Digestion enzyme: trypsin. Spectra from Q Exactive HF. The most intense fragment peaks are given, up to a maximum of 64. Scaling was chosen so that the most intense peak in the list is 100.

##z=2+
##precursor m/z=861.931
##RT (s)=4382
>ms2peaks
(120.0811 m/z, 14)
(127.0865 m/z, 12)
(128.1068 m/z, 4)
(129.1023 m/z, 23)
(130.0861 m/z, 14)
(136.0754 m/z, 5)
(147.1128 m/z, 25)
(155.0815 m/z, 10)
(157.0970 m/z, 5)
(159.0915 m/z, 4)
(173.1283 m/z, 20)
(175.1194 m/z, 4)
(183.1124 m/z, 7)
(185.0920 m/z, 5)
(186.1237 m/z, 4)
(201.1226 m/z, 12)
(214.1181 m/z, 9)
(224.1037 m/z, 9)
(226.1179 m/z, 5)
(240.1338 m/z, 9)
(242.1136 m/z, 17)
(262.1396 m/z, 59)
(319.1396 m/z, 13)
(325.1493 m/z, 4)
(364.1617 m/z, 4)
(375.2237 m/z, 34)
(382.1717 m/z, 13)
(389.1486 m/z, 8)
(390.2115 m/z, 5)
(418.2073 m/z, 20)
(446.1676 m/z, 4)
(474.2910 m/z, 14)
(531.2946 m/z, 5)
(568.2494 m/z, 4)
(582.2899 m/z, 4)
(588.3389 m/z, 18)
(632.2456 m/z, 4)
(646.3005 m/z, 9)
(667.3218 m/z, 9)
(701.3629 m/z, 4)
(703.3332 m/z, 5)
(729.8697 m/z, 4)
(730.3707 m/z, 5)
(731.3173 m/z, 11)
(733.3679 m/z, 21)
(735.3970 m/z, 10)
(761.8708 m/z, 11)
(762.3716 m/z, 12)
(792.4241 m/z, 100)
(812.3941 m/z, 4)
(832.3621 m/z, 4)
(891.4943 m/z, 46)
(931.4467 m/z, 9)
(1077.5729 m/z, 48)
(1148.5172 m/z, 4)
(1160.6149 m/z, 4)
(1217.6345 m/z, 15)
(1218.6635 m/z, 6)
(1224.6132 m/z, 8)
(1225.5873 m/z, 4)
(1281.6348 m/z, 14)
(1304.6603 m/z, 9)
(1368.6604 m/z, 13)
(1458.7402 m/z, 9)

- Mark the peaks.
  y(1)	147.11
y(2)	262.14
y(3)	375.22
y(4)	474.29
y(5)	588.34
y(6)	735.40
y(7)	792.42
y(8)	891.49
y(9)	1077.57
y(10)	1224.61
y(11)	1281.63
y(12)	1368.66
y(13)++	733.37
y(14)++	761.87
y(15)++	812.39
b(2)	201.12
b(8)	832.36
y(1)-H2O	129.10
y(1)-NH3	130.09
y(10)-CH4SO	1160.61
y(11)-CH4SO	1217.63
y(12)-CH4SO	1304.66
y(13)-CH4SO++	701.36
y(14)-CH4SO	1458.74
y(14)-CH4SO++	729.87
b(2)-H2O	183.11
b(3)-H2O	240.13
b(7)-CH4SO	582.29
a(2)	173.13
internal GP-CO	127.09
internal GP	155.08
internal VG	157.10
internal PS	185.09
internal NV-CO	186.12
internal NV	214.12
internal GPS-H2O	224.10
internal GPS	242.11
internal GFN	319.14
internal PSGM[Oxidation]	389.15
internal VGFN	418.21
imm. F	120.08
imm. W	159.09
y(14)-CH4SO++ 13C	730.37
y(14)++ 13C	762.37

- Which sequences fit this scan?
  VTGPSGM[Oxidation]WVGFNVIDK
Confidence in the match: 99%

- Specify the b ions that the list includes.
  b2 and b8.

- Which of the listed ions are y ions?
  y1, y2, y3, y4, y5, y6, y7, y8, y9, y10, y11, y12, y13, y14 and y15.

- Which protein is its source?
  NTR domain-containing protein (DPMN_128611, A0A9D4JWL6), residues 43 to 58 (not unique: other genes encoding it, 3).

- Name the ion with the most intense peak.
  The ion observed at m/z 792.4241 is y(7). It represents the last 7 residues (GFNVIDK), charge 1+.